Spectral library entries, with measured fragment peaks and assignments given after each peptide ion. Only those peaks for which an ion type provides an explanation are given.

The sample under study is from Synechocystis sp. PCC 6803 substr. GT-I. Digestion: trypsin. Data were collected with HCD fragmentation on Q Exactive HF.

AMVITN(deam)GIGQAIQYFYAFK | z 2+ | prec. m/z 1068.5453
175.090  0.274 "a(2)"
197.129  0.207 "internal IT-H2O"
203.085  0.938 "b(2)"
215.139  0.169 "internal IT"
294.181  0.173 "y(2)"
302.153  1.000 "b(3)"
365.219  0.197 "y(3)"
528.283  0.206 "y(4)"
675.353  0.243 "y(5)"
688.337  0.126 "b(7)"
838.413  0.270 "y(6)"
861.435  0.133 "y(15)++"
966.474  0.321 "y(7)"
1079.556  0.180 "y(8)"
1150.595  0.273 "y(9)"
1335.675  0.526 "y(11)"
1448.767  0.120 "y(12)"
1505.781  0.175 "y(13)"
1506.786  0.178 "y(13) isotope"
1620.807  0.401 "y(14)"
1721.857  0.419 "y(15)"
Reliability: 0.99

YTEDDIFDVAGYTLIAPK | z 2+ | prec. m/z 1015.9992
147.113  0.100 "y(1)"
237.123  0.288 "a(2)"
244.166  0.518 "y(2)"
247.108  0.278 "b(2)-H2O"
265.119  0.272 "b(2)"
315.203  0.571 "y(3)"
342.093  0.101 "internal EDD-H2O"
344.145  0.090 "internal DDI"
346.125  0.120 "internal TED"
360.104  0.203 "internal EDD"
376.150  0.152 "b(3)-H2O"
428.287  0.176 "y(4)"
461.152  0.267 "internal TEDD"
509.188  0.135 "b(4)"
541.372  0.095 "y(5)"
606.203  0.191 "b(5)-H2O"
624.215  0.441 "b(5)"
642.419  0.159 "y(6)"
709.303  0.194 "a(6)"
719.289  0.149 "b(6)-H2O"
737.300  0.137 "b(6)"
862.503  0.549 "y(8)"
933.541  0.805 "y(9)"
1032.609  0.353 "y(10)"
1098.472  0.105 "b(9)"
1147.637  0.580 "y(11)"
1294.705  1.000 "y(12)"
1407.791  0.170 "y(13)"
1522.820  0.108 "y(14)"
1637.841  0.114 "y(15)"
Reliability: 0.99

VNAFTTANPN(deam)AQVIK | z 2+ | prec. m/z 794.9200
120.081  0.183 "imm(F)"
129.102  0.090 "y(1)-H2O"
130.086  0.046 "y(1)-NH3"
147.113  0.151 "y(1)"
186.087  0.111 "internal NA"
197.093  0.077 "b(2)-NH3"
214.119  0.729 "b(2)"
260.197  0.139 "y(2)"
285.156  0.690 "b(3)"
320.160  0.042 "internal AFT"
333.155  0.085 "internal NAF"
359.265  0.051 "y(3)"
404.229  0.102 "a(4)"
432.223  0.049 "b(4)"
487.324  0.100 "y(4)"
511.251  0.084 "internal PN(deam)AQV"
558.361  0.328 "y(5)"
624.334  0.119 "internal PN(deam)AQVI"
673.386  0.219 "y(6)"
770.442  1.000 "y(7)"
867.458  0.044 "y(8)-NH3"
884.484  0.247 "y(8)"
955.521  0.299 "y(9)"
1056.574  0.369 "y(10)"
1157.617  0.536 "y(11)"
1304.688  0.241 "y(12)"
1375.719  0.090 "y(13)"
Reliability: 0.98

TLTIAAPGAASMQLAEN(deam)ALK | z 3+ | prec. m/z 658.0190
147.113  0.157 "y(1)"
155.081  0.099 "internal PG"
187.144  1.000 "a(2)"
215.139  0.568 "b(2)"
226.119  0.200 "internal APG"
260.197  0.099 "y(2)"
286.176  0.198 "internal TIA"
297.156  0.192 "internal AAPG"
298.176  0.248 "b(3)-H2O"
316.187  0.172 "b(3)"
331.234  0.120 "y(3)"
384.188  0.108 "internal PGAAS"
387.150  0.097 "internal AEN(deam)A"
411.261  0.101 "b(4)-H2O"
446.262  0.147 "y(4)"
553.335  0.214 "b(6)-H2O"
571.345  0.145 "b(6)"
575.304  0.203 "y(5)"
646.341  0.638 "y(6)"
692.351  0.097 "y(14)-H2O++"
701.356  0.401 "y(14)++"
759.425  0.538 "y(7)"
870.458  0.239 "y(8)-NH3"
887.484  0.332 "y(8)"
1018.524  0.186 "y(9)"
1105.557  0.233 "y(10)"
1176.595  0.117 "y(11)"
1401.707  0.154 "y(14)"
Reliability: 0.99